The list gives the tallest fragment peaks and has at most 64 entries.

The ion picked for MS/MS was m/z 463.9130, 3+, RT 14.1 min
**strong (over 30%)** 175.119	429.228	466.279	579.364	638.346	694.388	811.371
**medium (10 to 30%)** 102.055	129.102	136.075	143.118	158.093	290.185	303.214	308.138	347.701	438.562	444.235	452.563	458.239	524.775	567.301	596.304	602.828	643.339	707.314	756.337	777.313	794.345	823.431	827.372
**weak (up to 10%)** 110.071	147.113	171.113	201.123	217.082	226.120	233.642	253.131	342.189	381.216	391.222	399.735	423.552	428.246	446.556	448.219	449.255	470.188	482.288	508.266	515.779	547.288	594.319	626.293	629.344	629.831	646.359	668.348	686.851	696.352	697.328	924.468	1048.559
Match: NARPQEDIYKR
Confidence: almost certain
Theoretical neutral mass: 1388.7161 Da
Intensity explained: 59%
Backbone bonds with an ion: 9 of 10
Species: Toxoplasma gondii
Neutral mass: 1388.717 Da
Stretches of unproven order: P4-Q5
Annotation: {"imm E": 102.06, "imm Y": 136.08, "a2": 158.09, "y1": 175.12, "int PQ": 226.12, "y3 2+": 233.64, "y4 2+": 290.19, "y2": 303.21, "b3": 342.19, "y5 2+": 347.70, "y3-NH3": 449.26, "precursor-NH3 3+": 458.24, "y3": 466.28, "int PQED": 470.19, "y8 2+": 524.78, "b5": 567.30, "y4": 579.36, "y9-NH3 2+": 594.32, "y9 2+": 602.83, "y10-H2O 2+": 629.34, "y10-NH3 2+": 629.83, "y10 2+": 638.35, "a6": 668.35, "y5": 694.39, "b6": 696.35, "b7-NH3": 794.35, "b7": 811.37, "y6": 823.43}

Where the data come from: Species of origin: Toxoplasma gondii ME49. Proteolysis was carried out with trypsin. Data were collected on Orbitrap Eclipse.